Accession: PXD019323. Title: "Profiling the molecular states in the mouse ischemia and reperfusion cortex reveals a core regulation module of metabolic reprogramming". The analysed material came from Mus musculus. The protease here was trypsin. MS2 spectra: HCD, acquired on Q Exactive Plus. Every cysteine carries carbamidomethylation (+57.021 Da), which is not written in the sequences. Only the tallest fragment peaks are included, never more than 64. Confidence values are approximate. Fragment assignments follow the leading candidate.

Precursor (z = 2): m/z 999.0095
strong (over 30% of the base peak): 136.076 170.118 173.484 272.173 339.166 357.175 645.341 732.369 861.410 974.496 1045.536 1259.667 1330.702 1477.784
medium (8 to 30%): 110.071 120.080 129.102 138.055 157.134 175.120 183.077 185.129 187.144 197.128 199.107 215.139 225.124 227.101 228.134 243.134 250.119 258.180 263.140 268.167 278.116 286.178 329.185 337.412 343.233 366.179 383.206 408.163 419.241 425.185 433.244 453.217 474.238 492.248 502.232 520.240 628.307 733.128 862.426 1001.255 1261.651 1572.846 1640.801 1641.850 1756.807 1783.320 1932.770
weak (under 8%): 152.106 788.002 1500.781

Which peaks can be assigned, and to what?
{"120.08": "F immonium", "136.08": "Y immonium", "157.13": "AL-CO internal", "185.13": "AL internal", "199.11": "PE-CO internal", "215.14": "a2+", "225.12": "b2-H2O+", "227.10": "PE internal", "228.13": "LN internal", "243.13": "b2+", "250.12": "NY-CO internal", "258.18": "AK(+86.04)-CO internal", "263.14": "y2+", "278.12": "NY internal", "286.18": "AK(+86.04) internal", "329.19": "a3+", "339.17": "b3-H2O+", "357.18": "b3+", "383.21": "PER internal", "419.24": "y3+", "425.19": "NYF internal", "433.24": "FAK(+86.04) internal", "492.25": "a4+", "502.23": "b4-H2O+", "520.24": "b4+", "628.31": "y5-NH3+", "645.34": "y5+", "732.37": "y6+", "861.41": "y7+", "974.50": "y8+", "1045.54": "y9+", "1259.67": "y10+", "1330.70": "y11+", "1477.78": "y12+"}

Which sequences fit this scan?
{"ELNYFAK(+86.04)ALESPERPF": "90%"}

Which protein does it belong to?
Phosphoglycerate kinase 1 (Pgk1, P09411), residues 193 to 208.

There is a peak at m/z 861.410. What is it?
m/z 861.410: y7+, the last 7 residues (ESPERPF), charge 1+.